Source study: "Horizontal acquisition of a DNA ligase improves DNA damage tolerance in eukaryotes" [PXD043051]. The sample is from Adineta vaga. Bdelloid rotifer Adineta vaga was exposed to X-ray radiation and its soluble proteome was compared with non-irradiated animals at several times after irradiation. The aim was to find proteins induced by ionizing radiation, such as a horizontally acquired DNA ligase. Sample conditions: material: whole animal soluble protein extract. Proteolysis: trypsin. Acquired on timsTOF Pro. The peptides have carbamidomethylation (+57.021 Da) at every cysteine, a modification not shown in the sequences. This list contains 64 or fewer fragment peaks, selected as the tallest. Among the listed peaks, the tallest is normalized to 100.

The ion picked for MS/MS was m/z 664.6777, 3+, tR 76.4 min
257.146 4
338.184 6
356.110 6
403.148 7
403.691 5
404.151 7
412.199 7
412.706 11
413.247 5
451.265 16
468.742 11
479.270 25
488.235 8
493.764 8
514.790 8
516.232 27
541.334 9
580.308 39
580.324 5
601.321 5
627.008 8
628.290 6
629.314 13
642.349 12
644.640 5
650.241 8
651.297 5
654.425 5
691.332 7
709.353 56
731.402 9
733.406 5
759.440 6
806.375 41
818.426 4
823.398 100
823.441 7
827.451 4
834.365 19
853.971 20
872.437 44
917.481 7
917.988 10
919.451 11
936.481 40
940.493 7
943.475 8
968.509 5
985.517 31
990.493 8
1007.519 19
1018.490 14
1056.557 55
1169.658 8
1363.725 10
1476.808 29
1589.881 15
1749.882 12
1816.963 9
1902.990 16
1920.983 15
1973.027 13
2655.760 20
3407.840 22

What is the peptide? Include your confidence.
ASEDILKDIALNEELYR (99%)

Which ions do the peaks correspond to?
338.184 y2; 403.148 b4; 403.691 y6-NH3(2+); 412.199 y6(2+); 451.265 y3; 468.742 y7(2+); 488.235 a5; 516.232 b5; 580.308 y4; 601.321 a6; 629.314 b6; 642.349 b12(2+); 691.332 y5-H2O; 709.353 y5; 806.375 y6-NH3; 823.398 y6; 872.437 b8; 917.481 y15(2+); 917.988 y15(2+)+i; 919.451 y7-NH3; 936.481 y7; 968.509 b9-NH3; 985.517 b9; 990.493 y8-NH3; 1007.519 y8; 1056.557 b10; 1169.658 b11; 1363.725 y11; 1476.808 y12; 1589.881 y13; 1816.963 y15-NH3; 1902.990 y16-H2O; 1920.983 y16